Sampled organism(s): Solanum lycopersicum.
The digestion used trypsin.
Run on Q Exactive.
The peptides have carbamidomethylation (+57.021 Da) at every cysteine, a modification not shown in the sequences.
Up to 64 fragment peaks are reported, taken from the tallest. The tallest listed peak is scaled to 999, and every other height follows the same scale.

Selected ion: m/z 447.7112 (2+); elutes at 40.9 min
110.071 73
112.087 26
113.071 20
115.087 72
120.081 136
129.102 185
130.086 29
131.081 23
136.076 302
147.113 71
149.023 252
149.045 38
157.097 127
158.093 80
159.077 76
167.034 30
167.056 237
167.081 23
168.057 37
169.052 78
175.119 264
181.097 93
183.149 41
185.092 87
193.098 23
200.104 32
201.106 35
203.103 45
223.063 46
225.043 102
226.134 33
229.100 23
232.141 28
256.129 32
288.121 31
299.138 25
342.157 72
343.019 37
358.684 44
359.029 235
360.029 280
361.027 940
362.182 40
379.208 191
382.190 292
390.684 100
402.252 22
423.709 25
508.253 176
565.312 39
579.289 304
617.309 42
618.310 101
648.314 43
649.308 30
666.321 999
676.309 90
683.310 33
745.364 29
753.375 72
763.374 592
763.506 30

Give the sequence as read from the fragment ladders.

The precursor ion (m/z 447.7112, charge 2+) has a neutral mass of 893.408 Da.

The y series is read from the C-terminus and starts from water plus a proton (19.018):
y1 175.119: +156.101 = R
y2 232.141: +57.022 = G
y3 379.208: +147.067 = F
y4 508.253: +129.045 = E
y5 579.289: +71.036 = A
y6 666.321: +87.032 = S
y7 763.374: +97.053 = P
End of the y ladder to MH+: 131.04 = M

The matched peptide is MPSAEFGR, calculated mass 893.407 Da.

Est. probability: 99%
Peaks accounted for: imm. R-NH3 = 112.087; imm. F = 120.081; int SA-CO = 131.081; int PS-CO = 157.097; y1-NH3 = 158.093; int SA = 159.077; int PS-H2O = 167.081; y1 = 175.119; int PS = 185.092; a2 = 201.106; b2 = 229.100; y2 = 232.141; int PSA = 256.129; int SAE = 288.121; y3-NH3 = 362.182; y3 = 379.208; y7^2+ = 382.190; y4 = 508.253; y5 = 579.289; y6-H2O = 648.314; y6 = 666.321; y7-H2O = 745.364; y7 = 763.374